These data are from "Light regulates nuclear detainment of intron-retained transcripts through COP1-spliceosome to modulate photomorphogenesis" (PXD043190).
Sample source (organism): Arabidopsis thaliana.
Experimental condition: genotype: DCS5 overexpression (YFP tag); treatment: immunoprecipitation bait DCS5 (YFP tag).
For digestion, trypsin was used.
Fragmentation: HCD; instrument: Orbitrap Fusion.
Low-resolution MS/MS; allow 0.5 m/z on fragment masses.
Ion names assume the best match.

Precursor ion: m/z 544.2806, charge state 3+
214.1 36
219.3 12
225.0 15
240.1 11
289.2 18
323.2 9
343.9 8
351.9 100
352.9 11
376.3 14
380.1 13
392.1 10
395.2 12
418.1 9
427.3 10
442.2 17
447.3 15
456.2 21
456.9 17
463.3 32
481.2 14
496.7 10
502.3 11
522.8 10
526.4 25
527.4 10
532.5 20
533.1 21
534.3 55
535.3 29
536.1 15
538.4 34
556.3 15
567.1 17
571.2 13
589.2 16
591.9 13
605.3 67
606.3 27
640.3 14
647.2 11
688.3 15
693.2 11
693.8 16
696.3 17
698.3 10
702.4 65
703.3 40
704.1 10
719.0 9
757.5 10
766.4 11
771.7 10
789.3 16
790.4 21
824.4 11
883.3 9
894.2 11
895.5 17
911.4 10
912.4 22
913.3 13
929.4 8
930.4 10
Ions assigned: 289.2: y3 | 376.3: y4 | 463.3: y5 | 534.3: y6 | 605.3: y7 | 702.4: y8 | 351.9: y8++ | 395.2: y9++ | 929.4: b8 | 323.2: b3-H2O | 214.1: a2 | 538.4: precursor-H2O+++ | 606.3: y7 M+1
Sequence: QLVKDEESPAASSAAK
Reliability: 0.90
Mods: none
Chemical formula: C68H115N19O27
Calculated monoisotopic mass: 1629.8210 Da
Precursor error: -0.6 ppm
Matched intensity: 40%
Backbone bonds with an ion: 7 of 15
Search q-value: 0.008
Neutral mass: 1629.820 Da
Order not shown by the fragments: Q1-E7, A14-K16